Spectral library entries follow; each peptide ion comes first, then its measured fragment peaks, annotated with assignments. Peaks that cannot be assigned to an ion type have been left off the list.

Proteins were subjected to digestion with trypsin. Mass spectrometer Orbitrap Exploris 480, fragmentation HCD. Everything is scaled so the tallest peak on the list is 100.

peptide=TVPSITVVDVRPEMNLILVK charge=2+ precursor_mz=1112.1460
129.104 5% = y1-18
147.114 12% = y1
173.129 20% = a2
201.124 8% = b2
246.183 10% = y2
280.167 12% = b3-18
298.178 8% = b3
359.269 16% = y3
399.228 7% = internal PSIT
472.354 4% = y4
480.287 9% = b5-18
498.296 6% = b5
680.396 4% = b7-18
1012.094 47% = y18^2+
1012.591 100% = y18^2+ isotope
1056.614 4% = y9
1103.631 4% = parent-17^2+
1311.794 11% = y11
1312.801 11% = y11 isotope
1426.826 4% = y12
1525.896 5% = y13
1526.901 7% = y13 isotope
1726.005 3% = y15
1751.962 3% = b16
Assignment confidence: secure

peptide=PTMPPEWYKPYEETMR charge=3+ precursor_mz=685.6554
104.053 12% = imm. M
136.076 6% = imm. Y
159.093 5% = imm. W
171.114 18% = a2
175.120 5% = y1
181.098 29% = b2-18
199.109 26% = b2
201.106 2% = internal MP-28
205.102 2% = internal TM-28
227.104 3% = internal PE
229.101 2% = internal MP
233.097 2% = internal TM
292.166 2% = internal YK
312.139 10% = b3-18
324.158 6% = internal PPE
330.150 3% = b3
407.213 2% = y3
413.185 5% = internal PEW
463.209 7% = y7^2+
510.240 5% = internal PPEW
527.261 3% = y8^2+
536.259 5% = y4
575.940 10% = y13^3+
576.271 15% = y13^3+ isotope
653.302 2% = b6
665.299 3% = y5
673.301 6% = internal PPEWY
701.835 5% = y10^2+
704.347 2% = internal PEWYK
766.355 2% = y11^2+
814.879 21% = y12^2+
828.363 6% = y6
839.387 4% = b7
854.411 2% = y13-18^2+
854.896 2% = y13-17^2+
863.407 100% = y13^2+
925.415 51% = y7
928.933 8% = y14^2+
929.428 12% = y14^2+ isotope
979.450 2% = y15^2+
984.443 2% = b8-18
1002.447 3% = b8
1053.508 8% = y8
1216.563 7% = y9
1402.661 4% = y10
1531.690 2% = y11
1628.762 5% = y12
Assignment confidence: secure

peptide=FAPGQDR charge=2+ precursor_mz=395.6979
112.087 3% = imm. R-17
120.081 53% = imm. F
155.082 5% = internal PG
175.120 20% = y1
191.119 34% = a2
219.115 14% = b2
286.644 100% = y5^2+
398.171 5% = internal PGQD
418.205 6% = y3
475.228 44% = y4
555.253 5% = y5-17
572.282 84% = y5
643.316 6% = y6
Assignment confidence: secure

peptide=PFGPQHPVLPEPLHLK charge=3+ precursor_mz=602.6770
101.072 19% = imm. Q
102.055 9% = imm. E
110.072 65% = imm. H
120.081 45% = imm. F
129.103 44% = y1-18
130.087 10% = y1-17
147.113 16% = y1
169.134 17% = internal PV-28
197.129 42% = internal PV
199.109 12% = internal PE-28
217.135 70% = a2
227.104 12% = internal PE
245.129 23% = b2
260.197 10% = y2
310.215 12% = internal PVL
332.666 20% = b6^2+
381.194 12% = b7^2+
397.259 17% = y3
420.201 20% = internal GPQH
430.726 42% = b8^2+
487.270 16% = b9^2+
527.264 13% = b5
574.301 10% = internal PEPLH
607.397 50% = y5
636.330 16% = a6
664.324 54% = b6
687.383 17% = internal PEPLHL
781.450 41% = y14^2+
833.492 100% = y7
854.986 35% = y15^2+
860.449 11% = b8
946.577 35% = y8
973.529 16% = b9
1045.653 10% = y9
1142.699 56% = y10
Assignment confidence: secure

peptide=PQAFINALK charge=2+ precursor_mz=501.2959
129.103 16% = y1-18
130.087 16% = y1-17
147.114 21% = y1
198.125 40% = a2
226.121 69% = b2
297.156 17% = b3
331.237 20% = y3
444.228 15% = b4
445.285 18% = y4
492.778 33% = parent-17^2+
558.356 13% = y5
671.361 15% = b6
705.432 28% = y6
776.468 100% = y7
887.498 23% = y8-17
904.527 47% = y8
Assignment confidence: secure